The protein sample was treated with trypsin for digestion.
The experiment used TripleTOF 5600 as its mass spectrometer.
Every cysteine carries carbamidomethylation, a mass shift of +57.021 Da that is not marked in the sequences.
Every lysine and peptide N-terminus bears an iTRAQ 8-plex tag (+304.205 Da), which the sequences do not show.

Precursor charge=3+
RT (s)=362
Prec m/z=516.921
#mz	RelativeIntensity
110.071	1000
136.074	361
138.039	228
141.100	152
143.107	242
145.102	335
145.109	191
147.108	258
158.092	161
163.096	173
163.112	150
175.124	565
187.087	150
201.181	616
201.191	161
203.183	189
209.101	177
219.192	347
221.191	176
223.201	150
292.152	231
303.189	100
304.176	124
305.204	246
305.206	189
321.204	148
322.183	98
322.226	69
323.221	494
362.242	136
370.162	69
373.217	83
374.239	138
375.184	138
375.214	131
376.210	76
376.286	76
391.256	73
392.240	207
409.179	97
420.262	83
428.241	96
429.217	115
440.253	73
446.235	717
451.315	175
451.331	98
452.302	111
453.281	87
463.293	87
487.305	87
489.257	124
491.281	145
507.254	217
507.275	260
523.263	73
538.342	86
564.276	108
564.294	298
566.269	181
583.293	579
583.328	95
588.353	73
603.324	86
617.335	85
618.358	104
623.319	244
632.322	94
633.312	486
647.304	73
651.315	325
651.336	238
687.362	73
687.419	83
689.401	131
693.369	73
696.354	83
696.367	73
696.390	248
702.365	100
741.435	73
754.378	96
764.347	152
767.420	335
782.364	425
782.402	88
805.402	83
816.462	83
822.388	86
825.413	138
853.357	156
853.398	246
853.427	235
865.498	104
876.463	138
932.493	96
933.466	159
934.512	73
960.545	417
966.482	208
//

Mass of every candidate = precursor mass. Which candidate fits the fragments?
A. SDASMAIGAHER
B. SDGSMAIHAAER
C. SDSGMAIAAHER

Option: B; peptide: SDGSMAIHAAER.

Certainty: confident, 99%
Ions assigned:
* 446.235 = y4
* 583.293 = y5
* 292.152 = y5^2
* 696.390 = y6
* 767.420 = y7
* 392.240 = b1
* 507.275 = b2
* 564.294 = b3
* 651.315 = b4
* 782.364 = b5
* 853.398 = b6
* 966.482 = b7
* 623.319 = b10^2
* 158.092 = y1-NH3
* 429.217 = y4-NH3
* 566.269 = y5-NH3
* 375.214 = y7-H2O^2
* 489.257 = b2-H2O
* 633.312 = b4-H2O
* 764.347 = b5-H2O
* 409.179 = int. HAAE
* 110.071 = imm. H